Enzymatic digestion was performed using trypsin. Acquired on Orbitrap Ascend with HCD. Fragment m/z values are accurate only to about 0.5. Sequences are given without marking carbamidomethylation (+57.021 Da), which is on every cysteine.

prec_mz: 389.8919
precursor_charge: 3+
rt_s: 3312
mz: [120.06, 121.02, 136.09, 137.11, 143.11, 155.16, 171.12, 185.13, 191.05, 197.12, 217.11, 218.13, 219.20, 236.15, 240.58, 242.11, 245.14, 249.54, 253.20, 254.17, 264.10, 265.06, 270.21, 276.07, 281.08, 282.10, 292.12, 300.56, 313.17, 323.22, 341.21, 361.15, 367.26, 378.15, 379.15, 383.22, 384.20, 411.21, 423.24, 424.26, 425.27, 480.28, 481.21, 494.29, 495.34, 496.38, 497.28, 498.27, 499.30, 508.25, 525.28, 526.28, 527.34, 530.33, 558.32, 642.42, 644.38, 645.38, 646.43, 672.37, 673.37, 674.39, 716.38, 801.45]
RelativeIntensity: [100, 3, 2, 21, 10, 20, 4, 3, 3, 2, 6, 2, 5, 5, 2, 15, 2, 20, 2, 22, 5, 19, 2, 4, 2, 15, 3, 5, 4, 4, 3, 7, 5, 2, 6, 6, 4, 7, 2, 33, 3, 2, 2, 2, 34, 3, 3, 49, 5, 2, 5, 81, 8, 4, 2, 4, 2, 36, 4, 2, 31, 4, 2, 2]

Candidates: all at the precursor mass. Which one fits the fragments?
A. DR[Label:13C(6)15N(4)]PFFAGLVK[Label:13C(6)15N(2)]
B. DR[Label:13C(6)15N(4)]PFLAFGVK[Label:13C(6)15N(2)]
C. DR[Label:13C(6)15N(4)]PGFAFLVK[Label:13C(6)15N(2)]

A, DR[Label:13C(6)15N(4)]PFFAGLVK[Label:13C(6)15N(2)].

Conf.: 0.99
Peaks accounted for: imm. F 120.06, y1-H2O 137.11, y1 155.16, y2-H2O 236.15, y2 254.17, b2-NH3 265.06, b2 282.10, b3-H2O 361.15, y3 367.26, b3 379.15, y4 424.26, y4 M+1 425.27, y5 495.34, y5 M+1 496.38, b9-H2O^2 or a4 498.27, b4-H2O 508.25, b4 526.28, b4 M+1 527.34, y6 642.42, b5 673.37, b5 M+1 674.39, b7 801.45